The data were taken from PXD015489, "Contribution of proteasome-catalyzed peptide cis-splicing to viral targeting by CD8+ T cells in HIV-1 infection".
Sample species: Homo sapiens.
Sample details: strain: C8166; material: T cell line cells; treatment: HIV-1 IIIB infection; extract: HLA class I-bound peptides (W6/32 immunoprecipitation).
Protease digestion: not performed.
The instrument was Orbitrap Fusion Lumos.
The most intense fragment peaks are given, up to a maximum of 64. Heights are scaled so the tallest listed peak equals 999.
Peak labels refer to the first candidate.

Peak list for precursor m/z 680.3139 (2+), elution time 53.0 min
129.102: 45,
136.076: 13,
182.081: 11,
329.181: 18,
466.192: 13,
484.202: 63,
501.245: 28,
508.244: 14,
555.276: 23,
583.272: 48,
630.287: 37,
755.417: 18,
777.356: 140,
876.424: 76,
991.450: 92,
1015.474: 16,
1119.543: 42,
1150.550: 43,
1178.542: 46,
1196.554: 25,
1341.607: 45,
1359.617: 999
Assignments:
182.081	y1 +Y
501.245	y3 +RY
630.287	y4 +E
777.356	y5 +F
876.424	y6 +V
991.450	y7 +D
1119.543	y8 +K
484.202	b4
583.272	b5 +V
1015.474	b8 +FER
508.244	b8++
1178.542	b9 +Y
466.192	b4-H2O
555.276	a5
1150.550	a9
1359.617	parent
136.076	imm(Y)
Plausible peptides:
1) (pyro)-QEKDVFERYY (99%)
Intensity explained: 92%
From protein: Cullin-3 (CUL3, Q13618)
Residues: 423-432
Protein's organism: Homo sapiens
Precursor neutral mass: 1358.613 Da